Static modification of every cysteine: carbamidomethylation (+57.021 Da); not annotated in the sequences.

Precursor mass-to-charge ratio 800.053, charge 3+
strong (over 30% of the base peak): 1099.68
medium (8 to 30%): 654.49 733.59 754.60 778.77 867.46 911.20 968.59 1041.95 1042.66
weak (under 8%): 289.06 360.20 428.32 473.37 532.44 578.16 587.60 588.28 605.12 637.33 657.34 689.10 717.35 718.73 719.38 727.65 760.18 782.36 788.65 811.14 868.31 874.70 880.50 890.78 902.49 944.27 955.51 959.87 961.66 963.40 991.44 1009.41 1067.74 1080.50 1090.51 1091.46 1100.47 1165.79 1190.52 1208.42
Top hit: SLDM[Oxidation]DSIIAEVKAQ[Deamidated]YEDIANR (prob. 98%)
Mods: oxidation on M4 and deamidation on Q14 | Chemical formula: C101H164N26O39S | Explained intensity: 72% | Bonds covered: 17 of 20 | Taxon: Homo sapiens | Measured neutral mass: 2397.137 Da
Peak identities:
360.20,y3
473.37,y4
588.28,y5
717.35,y6
880.50,y7
1009.41,y8
1080.50,y9
654.49,y11 2+
718.73,y12 2+
754.60,y13 2+
811.14,y14 2+
867.46,y15 2+
911.20,y16 2+
968.59,y17 2+
1041.95,y18 2+
1099.68,y19 2+
733.59,y19 3+
578.16,b5
1190.52,b11
1090.51,y19-H2O 2+

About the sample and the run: The biological material was derived from Homo sapiens. CHAPS lysis, anti-NRBP1/2 or IgG immunoprecipitation on Protein G Dynabeads, 4–12% Bis-Tris gel, in-gel trypsin digestion; nanoLC C18 on LTQ Orbitrap XL (TOP5) or Orbitrap Elite (TOP25), data-dependent acquisition. Recorded for this sample: strain: MCF-7; material: cells; extract: immunoprecipitate, in-gel trypsin digest. Digestion was done with trypsin. The fragment scans are low resolution (about ±0.5 m/z).